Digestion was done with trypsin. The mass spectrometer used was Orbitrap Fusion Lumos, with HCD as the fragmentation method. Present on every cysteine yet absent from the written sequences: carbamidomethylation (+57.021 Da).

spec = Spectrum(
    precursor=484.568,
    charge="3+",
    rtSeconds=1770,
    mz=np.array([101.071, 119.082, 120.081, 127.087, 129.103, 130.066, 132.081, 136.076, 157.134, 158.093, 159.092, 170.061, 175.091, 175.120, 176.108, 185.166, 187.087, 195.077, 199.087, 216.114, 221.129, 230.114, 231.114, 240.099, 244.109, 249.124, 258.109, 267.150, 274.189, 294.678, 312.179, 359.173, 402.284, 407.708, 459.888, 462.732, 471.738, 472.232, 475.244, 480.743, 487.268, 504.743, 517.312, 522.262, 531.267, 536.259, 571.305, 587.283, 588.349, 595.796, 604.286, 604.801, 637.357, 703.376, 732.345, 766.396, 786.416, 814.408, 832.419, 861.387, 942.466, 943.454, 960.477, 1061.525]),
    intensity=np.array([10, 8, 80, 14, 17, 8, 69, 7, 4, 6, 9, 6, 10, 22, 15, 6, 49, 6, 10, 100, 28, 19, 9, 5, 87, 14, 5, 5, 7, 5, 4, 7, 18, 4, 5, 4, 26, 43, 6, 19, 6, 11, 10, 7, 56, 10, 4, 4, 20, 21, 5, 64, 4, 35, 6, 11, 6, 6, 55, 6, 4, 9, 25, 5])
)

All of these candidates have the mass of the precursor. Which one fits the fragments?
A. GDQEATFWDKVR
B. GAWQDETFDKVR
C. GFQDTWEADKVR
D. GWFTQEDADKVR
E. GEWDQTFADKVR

Answer: D, GWFTQEDADKVR.

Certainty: confident, 99%
Marked peaks:
m/z 101.071: Imm-Q
m/z 120.081: Imm-F
m/z 158.093: y1-NH3
m/z 159.092: Imm-W
m/z 175.120: y1
m/z 216.114: a2
m/z 221.129: internal-FT-CO
m/z 230.114: internal-TQ
m/z 231.114: internal-FT-H2O
m/z 240.099: internal-QE-H2O
m/z 244.109: b2
m/z 249.124: internal-FT
m/z 258.109: internal-QE
m/z 274.189: y2
m/z 294.678: y5²⁺
m/z 402.284: y3
m/z 407.708: y7-H2O²⁺
m/z 471.738: y8-H2O²⁺
m/z 472.232: y8-NH3²⁺
m/z 480.743: y8²⁺
m/z 517.312: y4
m/z 522.262: y9-H2O²⁺
m/z 531.267: y9²⁺
m/z 588.349: y5
m/z 595.796: y10-H2O²⁺
m/z 604.801: y10²⁺
m/z 703.376: y6
m/z 814.408: y7-H2O
m/z 832.419: y7
m/z 942.466: y8-H2O
m/z 943.454: y8-NH3
m/z 960.477: y8
m/z 1061.525: y9
Likely also present: FFKENCLMEQEYHR/4 at m/z 483.47, with y2 312.179, y3 475.244, y4 604.286, y5 732.345, y6 861.387